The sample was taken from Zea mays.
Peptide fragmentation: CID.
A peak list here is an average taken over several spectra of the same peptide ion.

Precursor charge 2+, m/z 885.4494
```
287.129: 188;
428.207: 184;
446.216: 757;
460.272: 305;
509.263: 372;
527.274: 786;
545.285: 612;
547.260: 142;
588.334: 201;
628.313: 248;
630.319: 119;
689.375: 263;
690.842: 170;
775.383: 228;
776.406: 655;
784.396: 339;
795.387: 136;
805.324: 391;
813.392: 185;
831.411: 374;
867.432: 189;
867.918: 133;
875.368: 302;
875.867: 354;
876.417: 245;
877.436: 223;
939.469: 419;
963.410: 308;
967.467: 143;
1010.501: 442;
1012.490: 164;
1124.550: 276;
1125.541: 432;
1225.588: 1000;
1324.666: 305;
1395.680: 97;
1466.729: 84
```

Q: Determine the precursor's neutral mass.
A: The calculation (m/z − 1.00728) × 2 returns 1768.884 Da.

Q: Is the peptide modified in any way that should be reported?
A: No modification to report.

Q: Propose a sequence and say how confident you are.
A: TTTAAVTNAYSTQALEK
Probability correct: 0.99
Lower-ranked matches: none found

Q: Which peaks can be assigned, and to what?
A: {"460.27": "y4", "588.33": "y5", "689.38": "y6", "776.41": "y7", "939.47": "y8", "1010.50": "y9", "1124.55": "y10", "1225.59": "y11", "1324.67": "y12", "1395.68": "y13", "1466.73": "y14", "784.40": "y15++", "446.22": "b5", "545.29": "b6", "831.41": "b9", "775.38": "y15-H2O++", "428.21": "b5-H2O", "527.27": "b6-H2O", "628.31": "b7-H2O", "813.39": "b9-H2O", "876.42": "p-H2O++", "287.13": "internal-TNA"}

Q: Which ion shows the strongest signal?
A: m/z 1225.588 is identified as y11, representing the last 11 residues (TNAYSTQALEK), charge 1+.